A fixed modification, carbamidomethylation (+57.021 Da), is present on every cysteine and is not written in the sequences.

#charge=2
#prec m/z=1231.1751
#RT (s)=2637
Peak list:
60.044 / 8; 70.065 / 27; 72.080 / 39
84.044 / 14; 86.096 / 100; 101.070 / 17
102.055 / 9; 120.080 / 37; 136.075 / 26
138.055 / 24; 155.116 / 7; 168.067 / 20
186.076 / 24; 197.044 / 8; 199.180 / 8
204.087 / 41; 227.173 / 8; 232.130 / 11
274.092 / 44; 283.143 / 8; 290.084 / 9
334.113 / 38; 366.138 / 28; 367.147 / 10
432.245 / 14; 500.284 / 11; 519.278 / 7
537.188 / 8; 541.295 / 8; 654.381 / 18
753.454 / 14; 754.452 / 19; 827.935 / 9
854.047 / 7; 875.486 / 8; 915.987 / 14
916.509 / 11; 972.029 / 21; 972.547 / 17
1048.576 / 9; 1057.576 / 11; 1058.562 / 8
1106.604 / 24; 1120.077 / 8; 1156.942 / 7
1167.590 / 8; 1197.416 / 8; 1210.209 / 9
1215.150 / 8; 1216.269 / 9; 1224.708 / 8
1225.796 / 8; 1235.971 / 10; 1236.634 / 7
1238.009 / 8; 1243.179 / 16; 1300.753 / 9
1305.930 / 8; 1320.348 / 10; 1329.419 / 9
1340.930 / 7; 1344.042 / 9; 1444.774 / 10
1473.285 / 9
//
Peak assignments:
60.044,S immonium
72.080,V immonium
84.044,Q-NH3 immonium
86.096,L/I immonium
101.070,Q immonium
136.075,Y immonium
232.130,y2
432.245,y4
519.278,y5
541.295,b5
654.381,b6
753.454,b7
875.486,y8
916.509,b8
972.029,b17(2+)
1057.576,b19-NH3(2+)
1106.604,b20-H2O(2+)
1444.774,y13
Best match: ADIQLLVYTIDDLIDKLSTVVN
P(correct): 90%
Mods: none | Chemical formula: C111H185N25O37 | Calculated monoisotopic mass: 2460.3363 Da | Precursor mass error: -0.3 ppm | Cleavages seen: 9 of 21 | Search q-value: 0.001 | Neutral mass: 2460.336 Da

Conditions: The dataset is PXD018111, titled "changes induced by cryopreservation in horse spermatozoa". This one is from Equus caballus. Recorded for this sample: material: spermatozoa; method: UHPLC-Q-TOF MS/MS, positive mode. Peptides were produced with trypsin as the protease. The method of fragmentation was CID.